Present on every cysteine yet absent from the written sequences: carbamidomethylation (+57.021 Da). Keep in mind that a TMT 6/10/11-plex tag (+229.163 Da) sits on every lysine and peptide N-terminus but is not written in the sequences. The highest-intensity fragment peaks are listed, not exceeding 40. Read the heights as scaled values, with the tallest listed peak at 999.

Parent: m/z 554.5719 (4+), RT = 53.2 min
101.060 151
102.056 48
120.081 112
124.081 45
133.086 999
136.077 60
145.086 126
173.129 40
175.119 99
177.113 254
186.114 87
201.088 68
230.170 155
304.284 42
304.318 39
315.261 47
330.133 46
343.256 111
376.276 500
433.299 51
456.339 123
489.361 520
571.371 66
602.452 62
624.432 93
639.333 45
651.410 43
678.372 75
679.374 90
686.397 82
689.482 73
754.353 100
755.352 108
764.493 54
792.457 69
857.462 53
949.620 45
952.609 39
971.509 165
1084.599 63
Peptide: LLDDNGNIAEELSILK
Probability correct: 99%
Modifications: only the fixed ones | Calculated monoisotopic mass: 2214.2513 Da | Intensity explained: 42% | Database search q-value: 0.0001 | Protein match: Selenoprotein F (Selenof, Q923V8) | Protein positions: 130-145 | Neutral mass: 2214.258 Da
Ions assigned: 102.056: E immonium, 230.170: whole tag, 315.261: a1, 330.133: int. AEE, 343.256: b1, 376.276: y1, 456.339: b2, 489.361: y2, 571.371: b3, 602.452: y3, 686.397: b4, 689.482: y4, 857.462: b6, 971.509: b7, 1084.599: b8

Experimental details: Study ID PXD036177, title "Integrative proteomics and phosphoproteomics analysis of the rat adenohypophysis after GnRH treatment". Species: Rattus norvegicus. Sample conditions: material: adenohypophysis; multiplexed conditions: negative control and GnRH (gonadorelin) treated. The proteins underwent trypsin digestion. Instrument: Q Exactive HF (fragmentation by HCD).